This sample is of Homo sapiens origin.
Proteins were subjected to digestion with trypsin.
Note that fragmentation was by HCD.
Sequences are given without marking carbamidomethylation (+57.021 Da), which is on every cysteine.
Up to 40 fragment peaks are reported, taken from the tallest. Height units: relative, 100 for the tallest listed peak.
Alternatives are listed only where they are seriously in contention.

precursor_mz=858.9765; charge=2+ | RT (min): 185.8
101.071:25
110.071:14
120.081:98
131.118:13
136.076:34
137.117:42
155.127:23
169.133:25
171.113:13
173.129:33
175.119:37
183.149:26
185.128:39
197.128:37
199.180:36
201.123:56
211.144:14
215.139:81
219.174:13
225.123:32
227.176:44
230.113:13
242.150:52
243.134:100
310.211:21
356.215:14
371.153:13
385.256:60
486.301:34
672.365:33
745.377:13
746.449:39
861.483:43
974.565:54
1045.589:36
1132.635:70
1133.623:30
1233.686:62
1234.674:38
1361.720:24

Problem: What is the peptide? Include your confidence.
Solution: ELIQTSALN[+0.9840]FLTPLR [99%]

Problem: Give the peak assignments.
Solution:
175.119: y1
385.256: y3
486.301: y4
746.449: y6
861.483: y7
974.565: y8
1045.589: y9
1132.635: y10
1233.686: y11
1361.720: y12
243.134: b2
356.215: b3
672.365: b6
225.123: b2-H2O
215.139: a2
183.149: PL-CO internal
185.128: AL internal
199.180: LI-CO internal
211.144: PL internal
227.176: LI internal
230.113: QT internal
242.150: IQ internal
101.071: imm. Q
120.081: imm. F

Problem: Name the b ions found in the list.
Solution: b2, b3 and b6.

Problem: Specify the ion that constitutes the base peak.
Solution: The peak at m/z 243.134 is the ion b2, which here means the first 2 residues (EL), charge 1+.

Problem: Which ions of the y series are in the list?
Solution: y1, y3, y4, y6, y7, y8, y9, y10, y11 and y12.